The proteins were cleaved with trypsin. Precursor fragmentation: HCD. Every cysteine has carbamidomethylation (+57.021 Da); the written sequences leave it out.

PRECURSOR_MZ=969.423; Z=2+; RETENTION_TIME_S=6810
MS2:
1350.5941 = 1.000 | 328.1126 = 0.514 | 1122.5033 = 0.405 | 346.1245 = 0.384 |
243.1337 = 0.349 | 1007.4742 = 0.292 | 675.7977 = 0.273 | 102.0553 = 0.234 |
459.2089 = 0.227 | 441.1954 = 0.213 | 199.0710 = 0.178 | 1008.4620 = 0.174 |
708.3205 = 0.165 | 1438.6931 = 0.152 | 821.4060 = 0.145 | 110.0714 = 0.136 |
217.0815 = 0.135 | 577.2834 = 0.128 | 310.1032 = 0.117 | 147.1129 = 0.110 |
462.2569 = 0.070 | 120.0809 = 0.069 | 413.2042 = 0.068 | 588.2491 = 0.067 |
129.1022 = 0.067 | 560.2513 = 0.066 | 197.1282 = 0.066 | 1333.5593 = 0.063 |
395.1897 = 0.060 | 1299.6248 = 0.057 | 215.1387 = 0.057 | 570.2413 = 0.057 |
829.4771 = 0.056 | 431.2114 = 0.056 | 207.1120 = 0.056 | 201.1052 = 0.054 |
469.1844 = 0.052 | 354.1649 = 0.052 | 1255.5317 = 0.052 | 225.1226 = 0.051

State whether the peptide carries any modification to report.
Yes (deamidation on N8).

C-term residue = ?
Lysine, K.

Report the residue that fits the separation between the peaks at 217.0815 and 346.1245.
For a gap of 129.0430, the match is glutamate (E), with residue mass 129.0426.

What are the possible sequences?
ESELEPMN(deam)GEIMDDSLK [99%]

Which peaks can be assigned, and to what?
ion	m/z
y(1) +K	147.1129
y(4) +DSL	462.2569
y(5) +D	577.2834
y(6) +M	708.3205
y(7) +I	821.4060
y(9) +GE	1007.4742
y(10) +N(deam)	1122.5033
y(12) +PM	1350.5941
y(12) 2+	675.7977
b(2) +ES	217.0815
b(3) +E	346.1245
b(4) +L	459.2089
b(5) +E	588.2491
y(1)-H2O	129.1022
y(5)-NH3	560.2513
y(12)-NH3	1333.5593
b(2)-H2O	199.0710
b(3)-H2O	328.1126
b(4)-H2O	441.1954
b(5)-H2O	570.2413
a(1)	102.0553
a(4)	431.2114
int(EL-CO)	215.1387
int(EL-H2O)	225.1226
int(EL)	243.1337

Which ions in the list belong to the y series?
y1, y4, y5, y6, y7, y9, y10 and y12.

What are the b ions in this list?
b2, b3, b4 and b5.

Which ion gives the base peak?
You are looking at y(12) at m/z 1350.5941, which corresponds to the last 12 residues (PMNGEIMDDSLK), charge 1+.

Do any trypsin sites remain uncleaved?
No.